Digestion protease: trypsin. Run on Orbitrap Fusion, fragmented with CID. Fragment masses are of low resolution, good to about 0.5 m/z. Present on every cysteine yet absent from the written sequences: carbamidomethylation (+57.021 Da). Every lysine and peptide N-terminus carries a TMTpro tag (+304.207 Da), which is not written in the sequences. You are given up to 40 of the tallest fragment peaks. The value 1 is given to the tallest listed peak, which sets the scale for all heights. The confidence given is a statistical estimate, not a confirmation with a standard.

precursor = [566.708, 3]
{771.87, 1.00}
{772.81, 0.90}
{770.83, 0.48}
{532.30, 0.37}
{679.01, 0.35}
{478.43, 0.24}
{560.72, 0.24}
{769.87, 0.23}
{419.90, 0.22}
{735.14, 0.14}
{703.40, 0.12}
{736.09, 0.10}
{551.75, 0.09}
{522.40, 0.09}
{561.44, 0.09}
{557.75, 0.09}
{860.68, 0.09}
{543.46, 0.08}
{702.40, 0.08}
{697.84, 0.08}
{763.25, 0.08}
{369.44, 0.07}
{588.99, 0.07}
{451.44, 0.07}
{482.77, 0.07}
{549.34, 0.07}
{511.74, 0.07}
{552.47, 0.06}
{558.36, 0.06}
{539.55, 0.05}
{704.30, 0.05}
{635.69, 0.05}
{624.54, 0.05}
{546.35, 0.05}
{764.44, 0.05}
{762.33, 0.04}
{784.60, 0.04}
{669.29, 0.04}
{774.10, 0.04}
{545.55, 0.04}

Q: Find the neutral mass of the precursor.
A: Using (m/z − 1.00728) × 3, the mass is 1697.102 Da.

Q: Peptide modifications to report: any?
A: No reportable modification.

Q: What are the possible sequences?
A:
  KTPQLAK	confident, 99%

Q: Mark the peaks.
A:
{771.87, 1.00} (none)
{772.81, 0.90} (none)
{770.83, 0.48} (none)
{532.30, 0.37} (b4(2+))
{679.01, 0.35} (none)
{478.43, 0.24} (none)
{560.72, 0.24} (none)
{769.87, 0.23} (none)
{419.90, 0.22} (b2(2+))
{735.14, 0.14} (none)
{703.40, 0.12} (none)
{736.09, 0.10} (none)
{551.75, 0.09} (none)
{522.40, 0.09} (y2)
{561.44, 0.09} (none)
{557.75, 0.09} (none)
{860.68, 0.09} (y5)
{543.46, 0.08} (none)
{702.40, 0.08} (none)
{697.84, 0.08} (none)
{763.25, 0.08} (none)
{369.44, 0.07} (b1(2+))
{588.99, 0.07} (b5(2+))
{451.44, 0.07} (y1)
{482.77, 0.07} (none)
{549.34, 0.07} (none)
{511.74, 0.07} (none)
{552.47, 0.06} (none)
{558.36, 0.06} (none)
{539.55, 0.05} (none)
{704.30, 0.05} (none)
{635.69, 0.05} (y3)
{624.54, 0.05} (b6(2+))
{546.35, 0.05} (none)
{764.44, 0.05} (none)
{762.33, 0.04} (none)
{784.60, 0.04} (none)
{669.29, 0.04} (none)
{774.10, 0.04} (none)
{545.55, 0.04} (none)

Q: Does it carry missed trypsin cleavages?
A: Yes: after K1 (1 in all).

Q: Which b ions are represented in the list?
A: b1, b2, b4, b5 and b6.

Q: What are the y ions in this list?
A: y1, y2, y3 and y5.

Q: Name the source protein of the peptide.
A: HAUS augmin-like complex subunit 8 (HAUS8, Q9BT25), residues 115 to 121.